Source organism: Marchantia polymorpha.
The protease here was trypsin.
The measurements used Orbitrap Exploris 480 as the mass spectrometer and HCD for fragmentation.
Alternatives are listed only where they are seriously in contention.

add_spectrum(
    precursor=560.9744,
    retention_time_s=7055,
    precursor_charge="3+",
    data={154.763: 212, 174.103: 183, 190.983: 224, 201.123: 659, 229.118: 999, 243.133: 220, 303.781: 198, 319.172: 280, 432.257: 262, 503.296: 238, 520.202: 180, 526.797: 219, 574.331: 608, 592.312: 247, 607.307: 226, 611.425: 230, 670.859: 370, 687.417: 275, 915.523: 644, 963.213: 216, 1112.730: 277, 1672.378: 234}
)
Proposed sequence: VELVGMHDLLAAIGSR (prob. 99%)
Mods: none | Molecular formula: C73H125N21O22S | Theoretical neutral mass: 1679.9029 Da | Matched intensity: 65% | Bonds covered: 9 of 15 | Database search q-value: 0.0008
Peaks accounted for:
- 229.12: b2
- 201.12: a2
- 915.52: y9
- 574.33: y6
- 319.17: y3
- 687.42: y7
- 432.26: y4
- 592.31: y11(2+)
- 503.30: y5
- 243.13: int EL
- 526.80: y10(2+)